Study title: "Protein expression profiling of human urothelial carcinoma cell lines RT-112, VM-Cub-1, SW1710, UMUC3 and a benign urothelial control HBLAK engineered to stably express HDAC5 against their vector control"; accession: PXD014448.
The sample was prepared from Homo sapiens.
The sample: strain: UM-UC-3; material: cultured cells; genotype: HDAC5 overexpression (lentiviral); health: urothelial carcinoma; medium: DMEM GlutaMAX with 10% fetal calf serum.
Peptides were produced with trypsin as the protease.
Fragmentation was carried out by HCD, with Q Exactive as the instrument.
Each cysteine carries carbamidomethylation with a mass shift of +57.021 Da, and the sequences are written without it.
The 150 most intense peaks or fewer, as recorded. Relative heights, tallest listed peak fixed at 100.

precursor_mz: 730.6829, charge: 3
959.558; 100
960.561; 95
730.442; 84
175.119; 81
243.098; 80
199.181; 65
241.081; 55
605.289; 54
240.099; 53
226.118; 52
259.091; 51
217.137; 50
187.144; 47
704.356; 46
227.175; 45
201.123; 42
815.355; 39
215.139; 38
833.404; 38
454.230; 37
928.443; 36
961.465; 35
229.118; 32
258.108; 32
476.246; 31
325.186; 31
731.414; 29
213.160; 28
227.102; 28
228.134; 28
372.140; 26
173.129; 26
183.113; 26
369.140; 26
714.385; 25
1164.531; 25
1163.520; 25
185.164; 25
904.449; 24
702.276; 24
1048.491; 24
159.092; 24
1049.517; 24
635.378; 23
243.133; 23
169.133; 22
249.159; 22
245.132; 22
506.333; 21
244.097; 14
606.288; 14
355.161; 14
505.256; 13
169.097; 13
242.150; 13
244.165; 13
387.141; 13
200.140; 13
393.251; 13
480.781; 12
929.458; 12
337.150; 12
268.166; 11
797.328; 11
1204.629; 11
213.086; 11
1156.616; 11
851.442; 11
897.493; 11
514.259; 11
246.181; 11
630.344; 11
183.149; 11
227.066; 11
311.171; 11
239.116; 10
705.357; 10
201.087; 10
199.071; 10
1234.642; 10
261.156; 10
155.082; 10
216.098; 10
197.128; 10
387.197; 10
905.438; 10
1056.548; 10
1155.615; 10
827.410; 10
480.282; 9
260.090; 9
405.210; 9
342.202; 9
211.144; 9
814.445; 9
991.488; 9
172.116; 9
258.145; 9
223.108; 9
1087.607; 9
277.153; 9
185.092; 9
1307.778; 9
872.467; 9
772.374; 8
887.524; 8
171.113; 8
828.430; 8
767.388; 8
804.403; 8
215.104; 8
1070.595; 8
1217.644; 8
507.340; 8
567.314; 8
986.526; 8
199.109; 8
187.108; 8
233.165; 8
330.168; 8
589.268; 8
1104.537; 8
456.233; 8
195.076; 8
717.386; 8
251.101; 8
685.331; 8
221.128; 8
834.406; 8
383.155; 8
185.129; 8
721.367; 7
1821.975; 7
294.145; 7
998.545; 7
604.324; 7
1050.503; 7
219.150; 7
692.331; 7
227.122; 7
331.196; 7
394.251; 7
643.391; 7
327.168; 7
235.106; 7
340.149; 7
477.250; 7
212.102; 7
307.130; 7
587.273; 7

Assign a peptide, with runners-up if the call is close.
1. SPECLDLLVDSGAEVEATER	almost certain

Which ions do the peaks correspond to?
175.119 = y1, 185.092 = b2, 216.098 = internal-SGA, 240.099 = internal-GAE-18, 258.108 = internal-GAE, 260.090 = internal-DSG, 294.145 = y5-18^2, 342.202 = internal-LDL, 387.197 = y3-18, 405.210 = y3, 476.246 = y4, 477.250 = y4 isotope, 587.273 = y5-18, 605.289 = y5, 606.288 = y5 isotope, 702.276 = b6, 704.356 = y6, 705.357 = y6 isotope, 815.355 = b7, 833.404 = y7, 834.406 = y7 isotope, 928.443 = b8, 961.465 = y9, 1048.491 = y10, 1163.520 = y11, 1164.531 = y11 isotope

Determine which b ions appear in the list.
b2, b6, b7 and b8.

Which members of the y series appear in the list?
y1, y3, y4, y5, y6, y7, y9, y10 and y11.